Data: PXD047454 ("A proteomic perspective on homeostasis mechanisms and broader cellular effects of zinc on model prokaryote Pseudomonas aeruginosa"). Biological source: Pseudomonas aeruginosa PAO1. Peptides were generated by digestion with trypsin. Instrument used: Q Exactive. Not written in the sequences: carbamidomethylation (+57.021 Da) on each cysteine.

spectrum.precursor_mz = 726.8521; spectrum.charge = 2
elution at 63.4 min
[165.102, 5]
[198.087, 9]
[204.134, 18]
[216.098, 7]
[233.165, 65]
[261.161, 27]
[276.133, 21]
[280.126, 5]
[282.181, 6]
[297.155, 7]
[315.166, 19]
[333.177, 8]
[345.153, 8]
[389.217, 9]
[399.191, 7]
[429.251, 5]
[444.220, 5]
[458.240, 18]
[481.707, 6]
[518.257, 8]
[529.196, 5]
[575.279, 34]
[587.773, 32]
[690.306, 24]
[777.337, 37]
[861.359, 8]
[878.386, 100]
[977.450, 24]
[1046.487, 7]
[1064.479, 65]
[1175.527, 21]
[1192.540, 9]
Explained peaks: 198.087 = QS-H2O internal; 204.134 = y2; 216.098 = QS internal; 233.165 = a2; 261.161 = b2; 276.133 = FQ internal; 315.166 = y3-H2O; 333.177 = y3; 389.217 = b3; 458.240 = b4-H2O; 518.257 = y5; 575.279 = y6; 587.773 = y12-H2O²⁺; 690.306 = y7; 777.337 = y8; 861.359 = y9-NH3; 878.386 = y9; 977.450 = y10; 1046.487 = y11-H2O; 1064.479 = y11; 1175.527 = y12-NH3; 1192.540 = y12
Peptide: LFQSVTSDGGQEGK
Conf.: 99%
PTMs: none
Precursor mass error: +0.3 ppm
Intensity explained: 91%
Source protein: Fimbrial assembly protein PilQ (pilQ, P34750)
Location: 395-408
Species: Pseudomonas aeruginosa
Observed mass: 1451.690 Da
Order taken from the database: L1-F2, G10-Q11, G13-K14